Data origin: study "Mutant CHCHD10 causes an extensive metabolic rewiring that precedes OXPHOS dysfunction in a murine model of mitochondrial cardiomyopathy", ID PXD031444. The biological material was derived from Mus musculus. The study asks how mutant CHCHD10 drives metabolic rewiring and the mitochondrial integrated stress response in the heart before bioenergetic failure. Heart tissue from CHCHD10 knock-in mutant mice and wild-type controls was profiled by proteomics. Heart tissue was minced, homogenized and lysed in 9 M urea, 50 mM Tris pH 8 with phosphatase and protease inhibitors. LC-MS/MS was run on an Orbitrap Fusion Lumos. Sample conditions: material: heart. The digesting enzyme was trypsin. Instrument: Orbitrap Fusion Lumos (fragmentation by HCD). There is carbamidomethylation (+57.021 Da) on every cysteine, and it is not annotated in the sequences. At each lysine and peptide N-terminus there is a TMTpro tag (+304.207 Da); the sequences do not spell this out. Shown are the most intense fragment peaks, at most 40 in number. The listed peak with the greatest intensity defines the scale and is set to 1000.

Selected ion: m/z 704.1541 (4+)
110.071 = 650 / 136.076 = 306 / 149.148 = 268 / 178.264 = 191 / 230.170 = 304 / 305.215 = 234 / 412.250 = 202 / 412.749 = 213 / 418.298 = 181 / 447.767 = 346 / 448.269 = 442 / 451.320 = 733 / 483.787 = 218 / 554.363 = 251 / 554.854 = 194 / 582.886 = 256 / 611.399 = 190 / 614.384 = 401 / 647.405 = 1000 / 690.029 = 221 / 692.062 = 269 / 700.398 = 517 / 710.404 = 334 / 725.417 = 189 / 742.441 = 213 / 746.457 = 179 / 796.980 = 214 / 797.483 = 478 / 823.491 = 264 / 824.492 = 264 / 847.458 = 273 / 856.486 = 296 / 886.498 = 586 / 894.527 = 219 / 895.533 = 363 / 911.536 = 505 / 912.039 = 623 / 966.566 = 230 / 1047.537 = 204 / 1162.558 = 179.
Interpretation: GAEKLLGSLDIDHNQYK
Chance of being right: 0.90
Mods: only the fixed ones
Formula: C107[13C]21H208N26[15N]6O37
Mass error: -1.1 ppm
Matched intensity: 25%
Backbone bonds with an ion: 5 of 16
Observed mass: 2812.587 Da
Order not shown by the fragments: G1-D10, I11-H13
Fragment ions:
451.320  y1
110.071  Imm-H
614.384  y2
136.076  Imm-Y
856.486  y4
305.215  cleaved tag
796.980  b10++
742.441  y3
725.417  y3-NH3